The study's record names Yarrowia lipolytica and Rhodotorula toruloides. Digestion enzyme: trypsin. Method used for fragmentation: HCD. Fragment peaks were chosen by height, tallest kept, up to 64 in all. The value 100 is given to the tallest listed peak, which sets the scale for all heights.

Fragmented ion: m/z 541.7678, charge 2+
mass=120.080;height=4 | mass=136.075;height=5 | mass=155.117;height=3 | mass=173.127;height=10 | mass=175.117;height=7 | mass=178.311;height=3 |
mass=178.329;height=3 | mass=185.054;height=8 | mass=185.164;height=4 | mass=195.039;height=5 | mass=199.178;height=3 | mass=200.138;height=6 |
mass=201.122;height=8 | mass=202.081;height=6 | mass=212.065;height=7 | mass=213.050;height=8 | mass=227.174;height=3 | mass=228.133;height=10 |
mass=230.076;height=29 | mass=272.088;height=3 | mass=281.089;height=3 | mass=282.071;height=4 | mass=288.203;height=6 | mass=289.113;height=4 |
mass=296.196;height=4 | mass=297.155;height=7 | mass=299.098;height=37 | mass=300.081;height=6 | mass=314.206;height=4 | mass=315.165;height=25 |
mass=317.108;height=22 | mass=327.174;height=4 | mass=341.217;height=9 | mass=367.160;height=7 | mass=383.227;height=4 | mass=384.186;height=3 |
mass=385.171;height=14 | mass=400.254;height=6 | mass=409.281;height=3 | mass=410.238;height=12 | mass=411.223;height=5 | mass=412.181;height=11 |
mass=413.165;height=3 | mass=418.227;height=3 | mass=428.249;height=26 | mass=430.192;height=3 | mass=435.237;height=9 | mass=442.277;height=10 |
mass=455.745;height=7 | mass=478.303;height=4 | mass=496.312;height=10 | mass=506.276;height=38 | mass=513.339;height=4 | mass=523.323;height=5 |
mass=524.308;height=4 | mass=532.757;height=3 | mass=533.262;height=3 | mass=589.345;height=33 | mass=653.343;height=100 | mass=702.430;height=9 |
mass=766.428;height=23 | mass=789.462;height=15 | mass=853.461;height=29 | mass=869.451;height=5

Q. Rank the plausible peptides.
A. DNSLFAM[Oxidation]IR [99%]

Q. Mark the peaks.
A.
y1 175.117
y2 288.203
y3 435.237
y4 506.276
y5 653.343
y5 2+ 327.174
y6 766.428
y7 853.461
b2 230.076
b3 317.108
b4 430.192
y4-CH4SO 442.277
y5-CH4SO 589.345
y6-CH4SO 702.430
y7-CH4SO 789.462
y7-H2O 2+ 418.227
b2-H2O 212.065
b2-NH3 213.050
b3-H2O 299.098
b3-NH3 300.081
b4-H2O 412.181
b4-NH3 413.165
a2 202.081
a3 289.113
precursor-H2O 2+ 532.757
precursor-NH3 2+ 533.262
internal-SL-CO 173.127
internal-SL 201.122
internal-NSL-H2O 297.155
internal-NSL 315.165
F immonium 120.080